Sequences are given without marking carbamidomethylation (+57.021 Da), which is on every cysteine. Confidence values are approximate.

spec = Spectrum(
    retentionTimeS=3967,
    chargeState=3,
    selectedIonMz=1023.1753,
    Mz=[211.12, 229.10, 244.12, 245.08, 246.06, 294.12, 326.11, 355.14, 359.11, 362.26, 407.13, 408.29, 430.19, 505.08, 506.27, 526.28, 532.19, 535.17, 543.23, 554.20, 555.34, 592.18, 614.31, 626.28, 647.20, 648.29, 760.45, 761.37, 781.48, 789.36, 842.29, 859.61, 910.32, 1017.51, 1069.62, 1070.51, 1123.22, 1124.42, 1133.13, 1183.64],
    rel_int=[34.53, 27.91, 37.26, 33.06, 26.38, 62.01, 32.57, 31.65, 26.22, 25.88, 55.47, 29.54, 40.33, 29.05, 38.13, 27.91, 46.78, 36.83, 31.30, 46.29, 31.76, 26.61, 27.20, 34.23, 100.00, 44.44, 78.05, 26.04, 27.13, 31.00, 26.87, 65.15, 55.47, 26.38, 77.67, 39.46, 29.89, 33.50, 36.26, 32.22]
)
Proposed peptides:
- ALMNLGFDPYFEEEDINPIVLN[+0.9840]GLNTK [0.90]
Intensity explained: 44% | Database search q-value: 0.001 | Protein: Ribonucleoside-diphosphate reductase subunit beta (nrdF, P50621) | Residues: 267-293 | Measured neutral mass: 3066.504 Da
Peaks accounted for: {"y3": 362.26, "b4": 430.19, "b5-NH3": 526.28, "y5": 532.19, "b5": 543.23, "y11++": 592.18, "y6": 647.20, "y6 13C": 648.29, "y7": 760.45, "y7 13C": 761.37, "y8": 859.61, "p-H2O+++": 1017.51, "y10": 1069.62, "y10 13C": 1070.51, "y11": 1183.64}

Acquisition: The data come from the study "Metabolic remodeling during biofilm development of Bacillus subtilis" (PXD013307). Biological source: Bacillus subtilis subsp. subtilis NCIB 3610 = ATCC 6051 = DSM 10. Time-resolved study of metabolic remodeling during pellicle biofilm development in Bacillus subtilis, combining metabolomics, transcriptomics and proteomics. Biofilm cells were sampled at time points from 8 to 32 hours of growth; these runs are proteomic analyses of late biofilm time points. Protease for the digest: trypsin. Fragmentation by HCD. Expect fragment mass errors of up to 0.5 m/z.